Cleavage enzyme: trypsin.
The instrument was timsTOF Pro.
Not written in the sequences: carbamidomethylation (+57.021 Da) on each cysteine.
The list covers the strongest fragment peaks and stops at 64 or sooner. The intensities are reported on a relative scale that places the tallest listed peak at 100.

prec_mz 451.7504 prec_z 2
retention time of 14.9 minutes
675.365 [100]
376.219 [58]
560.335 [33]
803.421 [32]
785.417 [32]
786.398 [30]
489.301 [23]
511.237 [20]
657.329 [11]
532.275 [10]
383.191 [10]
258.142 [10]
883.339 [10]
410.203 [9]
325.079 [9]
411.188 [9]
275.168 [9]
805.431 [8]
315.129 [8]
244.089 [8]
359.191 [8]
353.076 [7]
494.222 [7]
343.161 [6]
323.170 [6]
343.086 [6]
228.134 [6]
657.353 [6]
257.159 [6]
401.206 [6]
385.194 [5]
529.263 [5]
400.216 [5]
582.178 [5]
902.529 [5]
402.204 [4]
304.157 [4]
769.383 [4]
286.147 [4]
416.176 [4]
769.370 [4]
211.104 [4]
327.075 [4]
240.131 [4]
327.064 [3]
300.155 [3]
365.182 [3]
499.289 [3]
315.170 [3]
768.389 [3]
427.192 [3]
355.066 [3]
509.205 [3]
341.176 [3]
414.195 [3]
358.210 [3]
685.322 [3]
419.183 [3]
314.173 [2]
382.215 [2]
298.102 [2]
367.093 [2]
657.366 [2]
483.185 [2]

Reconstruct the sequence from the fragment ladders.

The precursor's neutral mass is 901.486 Da, given m/z 451.7504 and charge 2+.

y series, reading in from the C-terminus, initial value water plus a proton (19.018):
y2 275.168: +256.150 = a gap that fits K + Q (order open)
y3 376.219: +101.051 = T
y4 489.301: +113.082 = L/I
y5 560.335: +71.034 = A
y6 675.365: +115.030 = D
y7 803.421: +128.056 = Q
Taking the last y ion from MH+ leaves 99.07 = V

b series, reading in from the N-terminus, initial value a proton (1.007):
b2 228.134: +227.127 = a gap that fits A + R, or L/I + N, or Q + V (order open)
b3 343.161: +115.027 = D
b4 414.195: +71.034 = A

Partial sequence: VQDALT<gap 256.150>. L = Leu or Ile.

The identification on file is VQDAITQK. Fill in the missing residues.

The gap of 256.150 is QK, calculated 256.154.
Whole peptide: calculated 901.487 Da, measured 901.486.

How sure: 0.99
Annotated peaks: 211.104 is b2-17, 228.134 is b2, 257.159 is y2-18, 258.142 is y2-17, 275.168 is y2, 300.155 is internal DAI, 315.129 is internal QDA, 315.170 is a3, 343.161 is b3, 358.210 is y3-18, 359.191 is y3-17, 376.219 is y3, 414.195 is b4, 489.301 is y4, 560.335 is y5, 657.353 is y6-18, 675.365 is y6, 785.417 is y7-18, 786.398 is y7-17, 803.421 is y7